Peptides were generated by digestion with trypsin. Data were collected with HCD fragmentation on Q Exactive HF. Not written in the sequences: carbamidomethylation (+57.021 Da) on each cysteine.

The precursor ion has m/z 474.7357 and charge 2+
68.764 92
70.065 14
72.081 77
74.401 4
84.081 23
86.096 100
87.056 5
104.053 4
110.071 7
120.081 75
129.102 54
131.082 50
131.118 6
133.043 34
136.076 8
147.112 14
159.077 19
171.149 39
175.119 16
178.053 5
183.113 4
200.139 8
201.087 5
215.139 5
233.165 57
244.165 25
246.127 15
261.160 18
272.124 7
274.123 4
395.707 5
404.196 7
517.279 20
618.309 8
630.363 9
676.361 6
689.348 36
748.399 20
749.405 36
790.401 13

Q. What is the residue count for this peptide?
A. 8 amino acid residues.

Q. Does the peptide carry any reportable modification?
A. No modification to report.

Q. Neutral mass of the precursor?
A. Evaluating 2 × (m/z − 1.00728) gives 947.457 Da.

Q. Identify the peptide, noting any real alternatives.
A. SACLLCPK (99%)

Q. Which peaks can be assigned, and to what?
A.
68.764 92 ?
70.065 14 immonium P
72.081 77 ?
74.401 4 ?
84.081 23 immonium K-NH3
86.096 100 immonium L/I
87.056 5 ?
104.053 4 ?
110.071 7 ?
120.081 75 ?
129.102 54 y1-H2O
131.082 50 a2
131.118 6 ?
133.043 34 immonium C(cam)
136.076 8 ?
147.112 14 y1
159.077 19 b2
171.149 39 ?
175.119 16 ?
178.053 5 ?
183.113 4 ?
200.139 8 ?
201.087 5 ?
215.139 5 ?
233.165 57 ?
244.165 25 y2
246.127 15 ?
261.160 18 ?
272.124 7 ?
274.123 4 ?
395.707 5 ?
404.196 7 y3
517.279 20 y4
618.309 8 ?
630.363 9 y5
676.361 6 ?
689.348 36 ?
748.399 20 ?
749.405 36 ?
790.401 13 y6